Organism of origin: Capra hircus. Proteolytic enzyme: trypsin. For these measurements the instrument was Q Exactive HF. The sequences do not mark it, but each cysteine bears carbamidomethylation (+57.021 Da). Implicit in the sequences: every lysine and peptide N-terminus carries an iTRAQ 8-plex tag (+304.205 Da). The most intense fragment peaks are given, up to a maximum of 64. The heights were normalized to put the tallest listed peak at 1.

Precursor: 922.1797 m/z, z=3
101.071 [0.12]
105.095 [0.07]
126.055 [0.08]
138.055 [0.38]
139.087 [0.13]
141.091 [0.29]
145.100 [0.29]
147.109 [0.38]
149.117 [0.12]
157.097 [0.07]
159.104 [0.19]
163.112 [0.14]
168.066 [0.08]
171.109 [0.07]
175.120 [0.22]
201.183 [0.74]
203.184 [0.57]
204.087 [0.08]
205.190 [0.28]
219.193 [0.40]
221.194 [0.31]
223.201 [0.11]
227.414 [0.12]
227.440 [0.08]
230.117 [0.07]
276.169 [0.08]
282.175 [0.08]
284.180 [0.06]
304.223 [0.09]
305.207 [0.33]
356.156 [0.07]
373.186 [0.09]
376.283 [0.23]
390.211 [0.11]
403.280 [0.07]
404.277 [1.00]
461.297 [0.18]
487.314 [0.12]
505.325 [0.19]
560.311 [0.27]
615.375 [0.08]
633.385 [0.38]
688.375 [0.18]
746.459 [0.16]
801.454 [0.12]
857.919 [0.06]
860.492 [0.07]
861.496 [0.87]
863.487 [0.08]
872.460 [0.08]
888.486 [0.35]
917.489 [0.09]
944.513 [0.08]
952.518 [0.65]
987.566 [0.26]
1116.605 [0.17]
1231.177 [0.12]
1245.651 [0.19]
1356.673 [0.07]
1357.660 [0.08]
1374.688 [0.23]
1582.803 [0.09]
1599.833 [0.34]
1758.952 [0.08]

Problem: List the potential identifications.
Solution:
1) VTQLDPKEEEVSLQGINTR (confidence 99%)

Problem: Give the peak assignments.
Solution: y1+ = 175.120, y2+ = 276.169, y3+ = 390.211, y5+ = 560.311, y6+ = 688.375, y7+ = 801.454, y8+ = 888.486, y9+ = 987.566, y10+ = 1116.605, y11+ = 1245.651, y12+ = 1374.688, y14++ = 952.518, b1+ = 404.277, b2+ = 505.325, b3+ = 633.385, b4+ = 746.459, b5+ = 861.496, y3-NH3+ = 373.186, y12-H2O+ = 1356.673, y12-NH3+ = 1357.660, b2-H2O+ = 487.314, b3-H2O+ = 615.375, a1+ = 376.283, int. PKEEE = 917.489, imm. Q = 101.071

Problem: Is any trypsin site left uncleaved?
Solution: Missed cleavage count: 1; located after K7.